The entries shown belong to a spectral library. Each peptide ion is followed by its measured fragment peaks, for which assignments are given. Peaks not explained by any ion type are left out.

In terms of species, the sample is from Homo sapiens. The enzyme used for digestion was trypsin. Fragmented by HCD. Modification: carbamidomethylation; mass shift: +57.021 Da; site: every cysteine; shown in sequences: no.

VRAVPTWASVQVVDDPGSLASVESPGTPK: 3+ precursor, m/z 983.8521
129.102 17 y1-H2O+
228.134 39 int VQ
244.166 82 y2+
426.282 70 b4+
475.763 60 b9-H2O++
484.765 17 b9++
499.286 67 y5+
525.299 19 b10-H2O++
586.319 37 y6+
589.326 15 b11-H2O++
598.330 42 b11++
647.861 44 b12++
663.848 97 y14++
715.361 15 y7+
810.452 18 b7+
814.423 24 y8+
901.460 95 y9+
972.505 93 y10+
1067.596 57 b10+
1195.662 19 b11+
1294.721 15 b12+
1326.689 100 y14+
1623.825 41 b15+
Chance of being right: 99%